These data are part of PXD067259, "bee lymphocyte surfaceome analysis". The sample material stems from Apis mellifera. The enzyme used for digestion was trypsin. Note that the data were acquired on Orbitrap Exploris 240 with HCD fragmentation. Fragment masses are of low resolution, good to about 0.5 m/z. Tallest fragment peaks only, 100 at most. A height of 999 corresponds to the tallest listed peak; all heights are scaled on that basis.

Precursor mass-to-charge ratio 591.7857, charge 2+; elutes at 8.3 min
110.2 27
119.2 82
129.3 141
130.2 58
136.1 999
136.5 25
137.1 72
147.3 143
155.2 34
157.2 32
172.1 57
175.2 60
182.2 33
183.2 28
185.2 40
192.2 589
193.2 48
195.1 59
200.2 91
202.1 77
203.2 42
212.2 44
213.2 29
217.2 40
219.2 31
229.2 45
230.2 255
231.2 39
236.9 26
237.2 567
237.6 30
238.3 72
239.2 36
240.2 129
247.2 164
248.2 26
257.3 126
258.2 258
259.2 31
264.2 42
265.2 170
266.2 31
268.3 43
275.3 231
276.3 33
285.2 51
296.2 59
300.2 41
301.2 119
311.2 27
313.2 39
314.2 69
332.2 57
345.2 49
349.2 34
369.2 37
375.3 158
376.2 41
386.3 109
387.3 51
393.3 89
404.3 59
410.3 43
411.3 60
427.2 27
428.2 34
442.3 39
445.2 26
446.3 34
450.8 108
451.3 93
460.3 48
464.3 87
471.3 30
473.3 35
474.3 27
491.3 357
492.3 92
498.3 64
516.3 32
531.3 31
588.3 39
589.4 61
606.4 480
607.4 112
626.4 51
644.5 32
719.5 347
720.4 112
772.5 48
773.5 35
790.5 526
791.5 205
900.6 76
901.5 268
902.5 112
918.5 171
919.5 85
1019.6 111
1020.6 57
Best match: YTQAIDSEQK (prob. 99%)
Modified residues: none
Molecular formula: C50H79N13O20
Calculated monoisotopic mass: 1181.5564 Da
Backbone bonds with an ion: 9 of 9
From protein: ATP synthase subunit d, mitochondrial (LOC410557, A0A7M7GTN2)
Protein positions: 84-93
Protein's organism: Apis mellifera
Interpreted peaks: 147.3 (y1 +K), 275.3 (y2 +Q), 404.3 (y3 +E), 491.3 (y4 +S), 606.4 (y5 +D), 719.5 (y6 +I), 790.5 (y7 +A), 918.5 (y8 +Q), 1019.6 (y9 +T), 265.2 (b2 +YT), 393.3 (b3 +Q), 464.3 (b4 +A), 257.3 (y2-H2O), 258.2 (y2-NH3), 386.3 (y3-H2O), 473.3 (y4-H2O), 588.3 (y5-H2O), 589.4 (y5-NH3), 772.5 (y7-H2O), 900.6 (y8-H2O), 901.5 (y8-NH3), 450.8 (y8-H2O 2+), 247.2 (b2-H2O), 375.3 (b3-H2O), 446.3 (b4-H2O), 237.2 (a2), 492.3 (y4 isotope), 607.4 (y5 isotope), 720.4 (y6 isotope), 791.5 (y7 isotope), 902.5 (y8-NH3 isotope), 919.5 (y8 isotope), 1020.6 (y9 isotope)